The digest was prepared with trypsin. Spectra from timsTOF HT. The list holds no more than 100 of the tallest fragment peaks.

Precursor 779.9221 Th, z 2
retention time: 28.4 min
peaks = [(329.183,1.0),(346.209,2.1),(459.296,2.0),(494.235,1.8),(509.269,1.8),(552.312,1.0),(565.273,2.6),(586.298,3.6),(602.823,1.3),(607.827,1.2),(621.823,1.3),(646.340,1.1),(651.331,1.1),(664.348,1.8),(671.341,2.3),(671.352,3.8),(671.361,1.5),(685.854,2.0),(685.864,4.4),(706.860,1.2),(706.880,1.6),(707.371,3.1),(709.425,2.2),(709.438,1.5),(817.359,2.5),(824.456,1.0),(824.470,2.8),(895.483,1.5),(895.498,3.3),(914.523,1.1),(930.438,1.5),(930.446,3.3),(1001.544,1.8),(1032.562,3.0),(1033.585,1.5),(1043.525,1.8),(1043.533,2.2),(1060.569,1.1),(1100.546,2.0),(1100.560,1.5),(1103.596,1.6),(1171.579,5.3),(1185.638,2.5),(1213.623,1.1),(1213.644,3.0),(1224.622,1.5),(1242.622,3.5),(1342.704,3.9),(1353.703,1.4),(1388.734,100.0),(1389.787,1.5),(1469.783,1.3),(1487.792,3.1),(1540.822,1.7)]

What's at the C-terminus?
K (lysine).

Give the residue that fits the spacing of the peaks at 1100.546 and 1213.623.
Gap: 113.077 | Match: leucine or isoleucine (L/I) | Residue mass: 113.084

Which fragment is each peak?
329.183 [y3-NH3]; 346.209 [y3]; 459.296 [y4]; 494.235 [b10^2]; 509.269 [b6-H2O]; 565.273 [internal-PSTAHA]; 602.823 [y11^2]; 646.340 [y12^2]; 664.348 [b7]; 671.352 [b13^2]; 685.864 [y13-H2O^2]; 706.860 [b14^2]; 709.438 [y6]; 824.456 [y7]; 895.498 [y8]; 1032.562 [y9]; 1100.546 [b11]; 1103.596 [y10]; 1185.638 [a12]; 1213.623 [b12]; 1388.734 [y13]; 1469.783 [y14-H2O]; 1487.792 [y14]

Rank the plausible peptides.
AVPSTAHADHLIQAK - secure, 99%

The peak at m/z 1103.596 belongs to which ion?
Ion: y10. m/z: 1103.596. Corresponds to the last 10 residues (AHADHLIQAK), charge 1+.

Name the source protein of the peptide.
Aconitate hydratase A (D1632_00970, A0A3M7LEP3), residues 87 to 101; number of other genes with the same peptide: 1.

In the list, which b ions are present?
b7, b10, b11, b12, b13 and b14.